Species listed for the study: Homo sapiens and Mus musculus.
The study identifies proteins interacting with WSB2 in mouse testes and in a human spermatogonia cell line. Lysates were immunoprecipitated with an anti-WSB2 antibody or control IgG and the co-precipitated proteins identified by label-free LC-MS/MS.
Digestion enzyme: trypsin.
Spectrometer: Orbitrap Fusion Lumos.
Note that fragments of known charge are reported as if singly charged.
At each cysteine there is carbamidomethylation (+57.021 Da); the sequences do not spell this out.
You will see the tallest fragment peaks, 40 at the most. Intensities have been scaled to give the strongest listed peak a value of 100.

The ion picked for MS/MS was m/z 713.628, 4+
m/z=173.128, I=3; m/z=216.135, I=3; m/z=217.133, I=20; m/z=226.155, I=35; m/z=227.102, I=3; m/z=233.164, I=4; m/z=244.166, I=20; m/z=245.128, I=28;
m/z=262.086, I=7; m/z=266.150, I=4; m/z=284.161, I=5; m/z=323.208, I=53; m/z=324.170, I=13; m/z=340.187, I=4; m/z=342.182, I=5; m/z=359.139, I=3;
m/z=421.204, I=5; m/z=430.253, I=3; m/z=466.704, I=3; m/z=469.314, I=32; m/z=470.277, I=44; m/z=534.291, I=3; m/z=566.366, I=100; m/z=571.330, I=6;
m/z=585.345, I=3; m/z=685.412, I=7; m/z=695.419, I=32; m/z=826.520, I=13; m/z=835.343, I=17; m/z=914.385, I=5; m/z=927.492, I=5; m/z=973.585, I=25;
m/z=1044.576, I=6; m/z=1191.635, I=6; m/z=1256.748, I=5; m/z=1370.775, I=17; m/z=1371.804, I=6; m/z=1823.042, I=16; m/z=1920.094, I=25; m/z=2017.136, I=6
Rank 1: TCSKPTCPPPELLGGPSVFIFPPKPK, probability 90%
Modified residues: only the fixed ones | Termini: one end was not made by the enzyme
Fragment matches: SK internal = 216.14, FP-CO internal = 217.13, y2-H2O = 226.16, PE internal = 227.10, y2 = 244.17, FP internal = 245.13, b2 = 262.09, PSV-H2O internal = 266.15, PSV internal = 284.16, PPK internal = 323.21, PEL internal = 340.19, FPP internal = 342.18, PTC internal = 359.14, b8 2+ = 466.70, y4 = 469.31, FPPK internal = 470.28, PPPEL internal = 534.29, y5 = 566.37, y7 = 826.52, b7 = 835.34, b8-H2O = 914.39, y8 = 973.59, y11 = 1256.75, y13 = 1370.78, y17 = 1823.04, y18 = 1920.09, y19 = 2017.14